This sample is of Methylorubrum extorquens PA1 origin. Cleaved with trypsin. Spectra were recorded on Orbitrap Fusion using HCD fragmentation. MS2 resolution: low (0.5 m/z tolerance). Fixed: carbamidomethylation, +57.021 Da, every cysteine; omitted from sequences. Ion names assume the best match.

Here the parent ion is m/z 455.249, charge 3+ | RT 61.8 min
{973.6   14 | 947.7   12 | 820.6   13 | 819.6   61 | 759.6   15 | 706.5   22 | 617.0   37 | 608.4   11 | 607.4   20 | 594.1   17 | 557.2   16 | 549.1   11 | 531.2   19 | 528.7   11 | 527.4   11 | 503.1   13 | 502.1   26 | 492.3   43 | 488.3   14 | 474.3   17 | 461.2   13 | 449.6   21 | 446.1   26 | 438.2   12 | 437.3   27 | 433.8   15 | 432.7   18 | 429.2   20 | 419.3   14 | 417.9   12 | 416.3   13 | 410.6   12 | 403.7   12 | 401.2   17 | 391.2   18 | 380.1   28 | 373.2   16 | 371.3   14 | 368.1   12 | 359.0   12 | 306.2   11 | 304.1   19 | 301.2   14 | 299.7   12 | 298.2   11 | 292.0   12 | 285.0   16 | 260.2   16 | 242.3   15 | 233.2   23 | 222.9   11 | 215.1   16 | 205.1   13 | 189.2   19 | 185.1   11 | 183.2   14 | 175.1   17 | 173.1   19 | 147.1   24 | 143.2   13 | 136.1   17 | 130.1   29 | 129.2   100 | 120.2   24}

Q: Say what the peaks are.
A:
- 129.2: y1-H2O+
- 147.1: y1+
- 189.2: b2+
- 260.2: y2+
- 304.1: b3+
- 373.2: y3-H2O+
- 391.2: y3+
- 410.6: y7++
- 449.6: precursor-H2O+++
- 474.3: y8++ or y4-H2O+
- 492.3: y4+
- 531.2: y9++
- 607.4: y5+
- 617.0: y11++
- 706.5: y6+
- 819.6: y7+
- 820.6: y7+ isotope
- 947.7: y8+
- 973.6: b9+

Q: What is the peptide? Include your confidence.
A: MGDLKLVDTMIK
How sure: confident

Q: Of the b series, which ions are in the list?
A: b2, b3 and b9.

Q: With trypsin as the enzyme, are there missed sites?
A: The number of missed sites is 1: after K5.

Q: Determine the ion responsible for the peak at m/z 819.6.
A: m/z 819.6 is labelled y7+, which refers to the last 7 residues (LVDTMIK), charge 1+.

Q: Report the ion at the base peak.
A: m/z 129.2: y1-H2O+, the last residue (K), charge 1+ after loss of water.